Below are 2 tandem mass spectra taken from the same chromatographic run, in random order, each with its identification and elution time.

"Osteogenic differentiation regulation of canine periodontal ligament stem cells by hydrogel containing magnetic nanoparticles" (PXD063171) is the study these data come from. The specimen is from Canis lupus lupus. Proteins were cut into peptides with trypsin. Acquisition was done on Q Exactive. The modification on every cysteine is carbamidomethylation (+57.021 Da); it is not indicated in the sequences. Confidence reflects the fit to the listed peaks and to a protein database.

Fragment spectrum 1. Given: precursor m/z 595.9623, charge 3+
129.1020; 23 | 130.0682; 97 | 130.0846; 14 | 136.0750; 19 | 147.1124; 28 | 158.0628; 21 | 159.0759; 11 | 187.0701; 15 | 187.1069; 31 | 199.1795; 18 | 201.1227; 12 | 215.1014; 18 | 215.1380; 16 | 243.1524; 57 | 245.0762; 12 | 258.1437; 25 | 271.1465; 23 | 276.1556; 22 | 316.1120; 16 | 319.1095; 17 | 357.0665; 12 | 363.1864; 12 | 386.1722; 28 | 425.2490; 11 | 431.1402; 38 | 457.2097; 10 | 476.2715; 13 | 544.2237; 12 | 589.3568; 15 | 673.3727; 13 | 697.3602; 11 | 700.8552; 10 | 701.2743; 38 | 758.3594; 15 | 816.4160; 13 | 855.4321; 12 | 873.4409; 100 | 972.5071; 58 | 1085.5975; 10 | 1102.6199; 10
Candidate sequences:
1. [+26.0157]-MLDAEDIVGTARPDEK (0.90)
Fragment assignments:
m/z 873.4409: y8+
m/z 130.0682: a1+
m/z 972.5071: y9+
m/z 243.1524: a2+
m/z 701.2743: b6+
m/z 431.1402: int DAED
m/z 386.1722: b3+
m/z 147.1124: y1+
m/z 258.1437: y2-H2O+
m/z 271.1465: b2+
m/z 129.1020: y1-H2O+
m/z 276.1556: y2+
m/z 158.0628: b1+
m/z 316.1120: int DAE
m/z 187.0701: int DA
m/z 758.3594: y14++
m/z 130.0846: y1-NH3+
m/z 816.4160: y7+
m/z 855.4321: y8-H2O+
m/z 245.0762: int ED
m/z 697.3602: y6-H2O+
m/z 159.0759: int GT
m/z 700.8552: y13++
m/z 1085.5975: y10+
m/z 457.2097: b4+
Eluted at 38.8 min

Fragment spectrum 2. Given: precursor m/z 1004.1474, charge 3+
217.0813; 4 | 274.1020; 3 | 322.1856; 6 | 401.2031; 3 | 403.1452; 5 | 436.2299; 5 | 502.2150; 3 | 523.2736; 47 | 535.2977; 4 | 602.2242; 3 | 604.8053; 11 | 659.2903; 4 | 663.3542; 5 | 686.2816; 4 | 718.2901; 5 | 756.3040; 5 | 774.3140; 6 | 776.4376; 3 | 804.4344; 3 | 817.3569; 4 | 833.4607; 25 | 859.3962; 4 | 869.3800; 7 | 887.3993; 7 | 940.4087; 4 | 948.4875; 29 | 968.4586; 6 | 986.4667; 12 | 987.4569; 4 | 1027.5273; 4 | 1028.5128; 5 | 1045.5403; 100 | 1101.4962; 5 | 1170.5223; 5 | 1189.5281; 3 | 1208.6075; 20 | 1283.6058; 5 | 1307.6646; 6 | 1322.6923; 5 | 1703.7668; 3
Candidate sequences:
1. ATLDEEDLVDSLSEGEVYPN[+0.9840]GLQVNFR (0.99)
Fragment assignments:
m/z 1045.5403: y9+
m/z 523.2736: y9++
m/z 948.4875: y8+
m/z 833.4607: y7+
m/z 1208.6075: y10+
m/z 986.4667: b9+
m/z 604.8053: y10++
m/z 887.3993: b8+
m/z 869.3800: b8-H2O+
m/z 322.1856: y2+
m/z 774.3140: b7+
m/z 968.4586: b9-H2O+
m/z 1307.6646: y11+
m/z 436.2299: y3+
m/z 663.3542: y5+
m/z 403.1452: int SEGE
m/z 1283.6058: b12-H2O+
m/z 1028.5128: y9-NH3+
m/z 756.3040: b7-H2O+
m/z 1101.4962: b10+
m/z 1170.5223: b11-H2O+
m/z 535.2977: y4+
m/z 217.0813: int SE
m/z 659.2903: b6+
m/z 401.2031: b4+
m/z 776.4376: y6+
m/z 274.1020: int SEG
Eluted at 62.5 min